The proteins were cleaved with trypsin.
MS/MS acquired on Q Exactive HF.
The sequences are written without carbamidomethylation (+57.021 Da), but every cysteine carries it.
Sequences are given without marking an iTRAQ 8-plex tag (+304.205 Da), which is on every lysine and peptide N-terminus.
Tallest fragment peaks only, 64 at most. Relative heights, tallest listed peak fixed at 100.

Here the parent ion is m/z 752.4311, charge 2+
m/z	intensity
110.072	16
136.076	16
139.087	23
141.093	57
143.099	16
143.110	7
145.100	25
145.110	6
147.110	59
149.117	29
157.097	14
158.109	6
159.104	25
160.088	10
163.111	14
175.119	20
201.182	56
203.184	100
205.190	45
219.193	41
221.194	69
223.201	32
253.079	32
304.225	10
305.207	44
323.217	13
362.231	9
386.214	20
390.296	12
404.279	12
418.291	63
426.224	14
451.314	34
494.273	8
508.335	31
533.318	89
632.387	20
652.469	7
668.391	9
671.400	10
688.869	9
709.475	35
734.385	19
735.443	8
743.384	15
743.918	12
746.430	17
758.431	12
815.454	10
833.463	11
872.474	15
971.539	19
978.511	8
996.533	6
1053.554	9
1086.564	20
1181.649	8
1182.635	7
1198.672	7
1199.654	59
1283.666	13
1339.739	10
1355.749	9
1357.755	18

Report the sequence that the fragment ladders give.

A neutral mass of 1502.848 Da follows from the precursor at m/z 752.4311 with charge 2+.

y ions in order from the C-terminus, measured from water plus a proton (19.018):
y1 451.314: +432.296 = K(+304.21)
y2 508.335: +57.021 = G
y3 671.400: +163.065 = Y
y4 758.431: +87.031 = S
y5 872.474: +114.043 = N
y6 971.539: +99.065 = V
y7 1086.564: +115.025 = D
The whole peptide (MH+) lies 417.29 above the last y ion, matching L/I with the terminal +304.21

b ladder from the N-terminus, baseline proton = 1.007:
b1 418.291: +417.284 = L/I with the terminal +304.21
b2 533.318: +115.027 = D
b3 632.387: +99.069 = V
b4 746.430: +114.043 = N
b5 833.463: +87.033 = S
b6 996.533: +163.070 = Y
b7 1053.554: +57.021 = G
Last b ion to whole peptide (MH+, less water): 432.29 = K(+304.21)

The peptide LDVNSYGK is the match, with a theoretical mass of 1502.855 Da. The ladders do not distinguish L from I.

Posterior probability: 99%
Fragment matches: 136.076 = Imm-Y | 390.296 = a1 | 418.291 = b1 | 451.314 = y1 | 508.335 = y2 | 533.318 = b2 | 632.387 = b3 | 671.400 = y3 | 743.918 = parent-NH3^2 | 746.430 = b4 | 758.431 = y4 | 815.454 = b5-H2O | 833.463 = b5 | 872.474 = y5 | 971.539 = y6 | 978.511 = b6-H2O | 996.533 = b6 | 1053.554 = b7 | 1086.564 = y7